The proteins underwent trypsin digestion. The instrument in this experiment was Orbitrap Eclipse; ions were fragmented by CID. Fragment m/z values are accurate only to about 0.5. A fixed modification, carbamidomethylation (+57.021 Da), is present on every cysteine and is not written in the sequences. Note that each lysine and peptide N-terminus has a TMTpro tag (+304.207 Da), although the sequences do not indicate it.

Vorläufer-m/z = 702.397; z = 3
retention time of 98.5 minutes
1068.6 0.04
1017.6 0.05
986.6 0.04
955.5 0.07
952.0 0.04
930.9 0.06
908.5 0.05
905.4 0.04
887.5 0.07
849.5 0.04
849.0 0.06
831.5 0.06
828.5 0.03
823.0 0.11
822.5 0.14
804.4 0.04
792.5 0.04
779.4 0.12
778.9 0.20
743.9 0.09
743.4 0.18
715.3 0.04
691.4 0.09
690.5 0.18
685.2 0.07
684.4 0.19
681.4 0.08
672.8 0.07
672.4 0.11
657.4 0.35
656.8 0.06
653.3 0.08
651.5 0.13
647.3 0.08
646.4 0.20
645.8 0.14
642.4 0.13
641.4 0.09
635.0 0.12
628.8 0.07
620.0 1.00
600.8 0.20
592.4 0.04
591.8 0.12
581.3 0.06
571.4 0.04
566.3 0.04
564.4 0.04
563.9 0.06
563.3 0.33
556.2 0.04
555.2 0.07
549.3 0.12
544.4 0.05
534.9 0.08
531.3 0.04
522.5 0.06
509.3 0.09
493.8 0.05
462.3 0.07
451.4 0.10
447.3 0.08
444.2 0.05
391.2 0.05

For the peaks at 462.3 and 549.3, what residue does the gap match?
That is a gap of 87.0, so it matches serine (S) (residue mass 87.0).

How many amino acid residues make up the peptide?
Peptide length = 18 residues.

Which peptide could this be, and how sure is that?
SVADPLVTLTLAASATDR
ID confidence: 99%
Lower-ranked matches: none close

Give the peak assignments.
y3 = 391.2, y4 = 462.3, y5-18 = 531.3, y5 = 549.3, b9-18^2+ = 591.8, b9^2+ or y12-18^2+ = 600.8, y6 = 620.0, b10-18^2+ = 642.4, b10^2+ = 651.5, y13-18^2+ = 657.4, b12^2+ = 743.4, b13^2+ = 778.9, y8 = 804.4, b14^2+ = 822.5, y9 = 905.4, b7 = 986.6

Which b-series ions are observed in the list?
b7, b10, b12, b13 and b14.